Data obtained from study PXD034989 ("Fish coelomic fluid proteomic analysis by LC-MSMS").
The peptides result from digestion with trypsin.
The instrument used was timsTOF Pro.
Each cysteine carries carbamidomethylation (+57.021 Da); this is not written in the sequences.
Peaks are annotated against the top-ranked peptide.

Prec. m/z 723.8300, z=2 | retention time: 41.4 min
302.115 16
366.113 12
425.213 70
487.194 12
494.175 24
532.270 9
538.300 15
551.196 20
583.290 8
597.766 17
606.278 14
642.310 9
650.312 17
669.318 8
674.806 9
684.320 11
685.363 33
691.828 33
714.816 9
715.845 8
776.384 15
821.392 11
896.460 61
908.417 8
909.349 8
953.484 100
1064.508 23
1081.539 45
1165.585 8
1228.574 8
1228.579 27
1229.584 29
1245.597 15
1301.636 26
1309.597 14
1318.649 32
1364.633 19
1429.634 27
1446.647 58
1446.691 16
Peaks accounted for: 302.115 -> b3-CH4SO, 366.113 -> b3, 425.213 -> y3, 487.194 -> b5-CH4SO, 494.175 -> b4, 532.270 -> y9-H2O++, 538.300 -> y4, 551.196 -> b5, 606.278 -> y10-NH3++, 650.312 -> y11++, 685.363 -> y5, 691.828 -> precursor-CH4SO++, 714.816 -> precursor-H2O++, 896.460 -> y7, 909.349 -> b8, 953.484 -> y8, 1064.508 -> y9-NH3, 1081.539 -> y9, 1228.579 -> y10, 1229.584 -> y10 13C, 1446.647 -> precursor
Best candidate: M(ox)AM(ox)QGPNFISYR
Reliability: high, 99%
Also possible: none in contention
Mods: oxidation on M1 and oxidation on M3; Elemental formula: C62H95N17O19S2; Theoretical neutral mass: 1445.6432 Da; Observed mass: 1445.645 Da